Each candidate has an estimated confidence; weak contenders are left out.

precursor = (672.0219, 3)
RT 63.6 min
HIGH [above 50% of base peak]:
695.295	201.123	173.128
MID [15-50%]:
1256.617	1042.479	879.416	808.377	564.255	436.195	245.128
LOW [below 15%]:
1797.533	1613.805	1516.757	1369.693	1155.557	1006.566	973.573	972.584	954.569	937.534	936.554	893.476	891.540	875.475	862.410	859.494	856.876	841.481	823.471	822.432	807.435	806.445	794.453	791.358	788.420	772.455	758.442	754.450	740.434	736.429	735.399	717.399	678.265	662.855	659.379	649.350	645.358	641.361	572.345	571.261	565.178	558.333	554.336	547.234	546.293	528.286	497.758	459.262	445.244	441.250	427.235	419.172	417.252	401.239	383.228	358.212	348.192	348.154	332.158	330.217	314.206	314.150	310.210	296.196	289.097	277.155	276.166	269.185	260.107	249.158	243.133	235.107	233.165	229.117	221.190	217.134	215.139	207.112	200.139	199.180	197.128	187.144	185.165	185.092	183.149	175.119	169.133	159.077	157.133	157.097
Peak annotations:
- y_1, 175.119
- y_2, 276.166
- y_3, 436.195
- y_4, 564.255
- y_5, 695.295
- y_5^2+, 348.154
- y_6, 808.377
- y_7, 879.416
- y_8, 1042.479
- y_9, 1155.557
- y_10, 1256.617
- y_11, 1369.693
- y_12, 1516.757
- y_13, 1613.805
- b_2, 201.123
- b_3, 314.206
- b_4, 401.239
- b_6, 645.358
- b_7, 758.442
- b_8, 859.494
- b_9, 972.584
- y_3-NH3, 419.172
- y_4-NH3, 547.234
- y_5-NH3, 678.265
- y_6-NH3, 791.358
- b_3-H2O, 296.196
- b_4-H2O, 383.228
- b_7-H2O, 740.434
- b_8-H2O, 841.481
- b_9-H2O, 954.569
- a_2, 173.128
- SP-CO internal, 157.097
- SP internal, 185.092
- LT-CO internal, 187.144
- LT-H2O internal, 197.128
- YA-CO internal, 207.112
- LT internal, 215.139
- PF-CO internal, 217.134
- YA internal, 235.107
- PF internal, 245.128
- LY-CO internal, 249.158
- MQ internal, 260.107
- LY internal, 277.155
- QC[Carbamidomethyl] internal, 289.097
- SPF-H2O internal, 314.150
- SPF internal, 332.158
- LYA internal, 348.192
- PFL internal, 358.212
- LSPF internal, 445.244
- PFLT internal, 459.262
- PFLTL internal, 572.345
ID: SILSPFLTLYALMQC[Carbamidomethyl]TR
Assignment confidence: 0.99
Runners-up: n/a
PTMs: carbamidomethylation on C15
Chemical formula: C91H148N22O25S2
Calculated mass: 2013.0427 Da
Neutral mass: 2013.044 Da
Order not fixed by the main ion series: S1-I2

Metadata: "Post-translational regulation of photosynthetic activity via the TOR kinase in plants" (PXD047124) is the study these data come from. The sample is from Nicotiana benthamiana. Conditions of this sample: material: leaf; treatment: AZD-8055 (TOR inhibitor); dose: 10 µM. Protease for the digest: trypsin. Spectra were recorded on Q Exactive using HCD fragmentation.